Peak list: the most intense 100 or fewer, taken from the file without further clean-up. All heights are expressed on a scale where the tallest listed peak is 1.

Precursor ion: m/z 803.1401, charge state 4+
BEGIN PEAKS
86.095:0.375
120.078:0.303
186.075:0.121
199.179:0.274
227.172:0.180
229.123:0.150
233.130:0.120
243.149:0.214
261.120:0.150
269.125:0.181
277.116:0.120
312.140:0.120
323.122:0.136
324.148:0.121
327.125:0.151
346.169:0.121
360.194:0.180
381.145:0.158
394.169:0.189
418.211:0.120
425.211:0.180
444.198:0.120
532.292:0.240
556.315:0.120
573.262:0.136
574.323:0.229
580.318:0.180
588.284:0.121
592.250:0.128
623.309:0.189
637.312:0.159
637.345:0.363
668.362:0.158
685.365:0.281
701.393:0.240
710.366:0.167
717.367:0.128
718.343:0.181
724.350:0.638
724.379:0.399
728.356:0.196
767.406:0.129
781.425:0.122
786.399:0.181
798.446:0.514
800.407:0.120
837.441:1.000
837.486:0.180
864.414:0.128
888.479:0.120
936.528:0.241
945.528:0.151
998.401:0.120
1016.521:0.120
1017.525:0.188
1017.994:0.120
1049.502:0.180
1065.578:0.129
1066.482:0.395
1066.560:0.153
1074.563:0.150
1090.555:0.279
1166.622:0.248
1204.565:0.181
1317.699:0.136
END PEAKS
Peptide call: KNNQSIIFENNQADLENATEVLSGYLER (confidence 0.90)
Elemental formula: C137H217N39O50 | Matched intensity: 35% | From protein: E3 ubiquitin-protein ligase ARIH1 (ARIH1, Q9Y4X5) | Position in protein: 484-511 | Organism: Homo sapiens | Precursor neutral mass: 3208.531 Da
Peak labels:
y7	837.441
y6	724.350
b7	798.446
immonium L/I	86.095
y5	637.345
b6	685.365
y10	1166.622
y8	936.528
b2	243.149
y4	580.318
b8	945.528
b9	1074.563
y9	1065.578
b7-NH3	781.425

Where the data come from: Species: Homo sapiens. Deep one-shot shotgun proteome profiling of an adult human dermal fibroblast cell line using a two-meter monolithic silica C18 capillary column without prefractionation. Triplicate measurements were merged to build a customised protein database for a project on iPS cells. Cleaved with trypsin. Which instrument? TripleTOF 5600.